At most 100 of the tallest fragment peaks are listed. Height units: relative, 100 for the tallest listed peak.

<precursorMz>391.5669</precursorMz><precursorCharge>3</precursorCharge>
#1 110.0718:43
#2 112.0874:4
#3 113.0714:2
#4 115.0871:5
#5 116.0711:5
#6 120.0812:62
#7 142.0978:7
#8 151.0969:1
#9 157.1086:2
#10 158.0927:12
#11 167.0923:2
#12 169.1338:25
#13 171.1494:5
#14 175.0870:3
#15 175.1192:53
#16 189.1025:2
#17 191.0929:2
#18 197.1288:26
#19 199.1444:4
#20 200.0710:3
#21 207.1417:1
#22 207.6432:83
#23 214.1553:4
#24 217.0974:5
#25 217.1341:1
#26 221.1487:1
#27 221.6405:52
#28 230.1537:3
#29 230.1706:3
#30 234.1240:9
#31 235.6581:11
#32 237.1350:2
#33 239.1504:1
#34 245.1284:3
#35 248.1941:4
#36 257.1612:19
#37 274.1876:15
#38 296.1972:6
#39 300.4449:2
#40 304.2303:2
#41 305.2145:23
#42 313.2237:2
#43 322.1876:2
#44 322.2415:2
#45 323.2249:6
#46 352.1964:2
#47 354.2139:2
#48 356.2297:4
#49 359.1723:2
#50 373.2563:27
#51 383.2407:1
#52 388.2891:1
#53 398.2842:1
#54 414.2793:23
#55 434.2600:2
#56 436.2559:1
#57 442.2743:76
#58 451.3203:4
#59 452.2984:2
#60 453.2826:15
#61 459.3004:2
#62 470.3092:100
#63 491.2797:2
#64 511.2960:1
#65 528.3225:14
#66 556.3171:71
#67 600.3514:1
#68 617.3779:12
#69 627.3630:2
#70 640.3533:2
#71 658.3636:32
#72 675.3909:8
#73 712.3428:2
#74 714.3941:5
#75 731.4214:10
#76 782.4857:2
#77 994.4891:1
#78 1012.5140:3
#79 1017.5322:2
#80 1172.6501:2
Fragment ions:
- 110.07: imm H
- 112.09: imm R-NH3
- 120.08: imm F
- 157.11: y1-H2O
- 158.09: y1-NH3
- 169.13: int. PV-CO
- 171.15: int. VV-CO
- 175.12: y1
- 197.13: int. PV
- 199.14: int. VV
- 217.13: int. FP-CO
- 221.64: b1++
- 235.66: y4++
- 245.13: int. FP
- 257.16: y2-NH3
- 274.19: y2
- 296.20: int. PVV
- 305.21: tag ion
- 352.20: b3++
- 356.23: y3-NH3
- 359.17: int. NFP
- 373.26: y3
- 414.28: a1
- 442.27: b1
- 452.30: y4-H2O
- 453.28: y4-NH3
- 470.31: y4
- 491.28: b6-NH3++
- 528.32: a2
- 556.32: b2
- 600.35: y5-NH3
- 617.38: y5
- 675.39: a3
- 714.39: y6-NH3
- 731.42: y6
Rank 1: [TMTpro]-HNFPVVR
Match confidence: 99%
Other possibilities: none close
PTMs: a TMTpro tag on the N-terminus; Elemental formula: C48[13C]7H86N14[15N]2O12; Cleavages seen: 6 of 6; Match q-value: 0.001; Protein: Cardiac-enriched FHL2-interacting protein (CEFIP, Q711Q0); Observed mass: 1171.679 Da; Residues the ladder does not order: none

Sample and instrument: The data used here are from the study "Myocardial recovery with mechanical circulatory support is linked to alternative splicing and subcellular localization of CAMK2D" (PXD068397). Species of origin: Homo sapiens. Protease used: trypsin. Measurements were performed with Q Exactive HF-X as the instrument. Fragment m/z values are singly charged equivalents where a charge could be assigned, and as recorded otherwise.